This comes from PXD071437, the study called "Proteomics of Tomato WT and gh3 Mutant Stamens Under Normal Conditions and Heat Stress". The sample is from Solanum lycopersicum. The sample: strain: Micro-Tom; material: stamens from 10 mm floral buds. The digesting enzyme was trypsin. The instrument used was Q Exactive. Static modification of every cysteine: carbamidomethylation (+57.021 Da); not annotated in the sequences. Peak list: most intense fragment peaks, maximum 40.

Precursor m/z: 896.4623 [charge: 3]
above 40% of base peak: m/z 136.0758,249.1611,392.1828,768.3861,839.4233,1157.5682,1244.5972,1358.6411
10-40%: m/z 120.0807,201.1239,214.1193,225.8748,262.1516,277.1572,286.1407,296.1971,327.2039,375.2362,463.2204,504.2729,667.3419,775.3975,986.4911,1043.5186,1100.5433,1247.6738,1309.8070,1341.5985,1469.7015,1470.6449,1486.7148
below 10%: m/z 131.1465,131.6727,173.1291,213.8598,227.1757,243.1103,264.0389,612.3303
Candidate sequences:
1. LYDAVNVLLSLQNSGGGFATYELSR [0.99]
Modified residues: none
Mass error: +1.8 ppm
Bonds covered: 17 of 24
Residues the ladder does not order: L1-Y2, V5-V7, L8-L11, S24-R25
Assignments: 120.0807 (Imm-F) | 136.0758 (Imm-Y) | 173.1291 (int. LS-CO) | 201.1239 (int. LS) | 214.1193 (int. VN) | 227.1757 (int. LL) | 243.1103 (int. QN) | 249.1611 (a2) | 262.1516 (y2) | 277.1572 (b2) | 286.1407 (int. DAV) | 327.2039 (int. NVL) | 375.2362 (y3) | 392.1828 (b3) | 463.2204 (b4) | 504.2729 (y4) | 667.3419 (y5) | 768.3861 (y6) | 775.3975 (b7) | 839.4233 (y7) | 986.4911 (y8) | 1043.5186 (y9) | 1100.5433 (y10) | 1157.5682 (y11) | 1244.5972 (y12) | 1341.5985 (y13-NH3) | 1358.6411 (y13) | 1486.7148 (y14)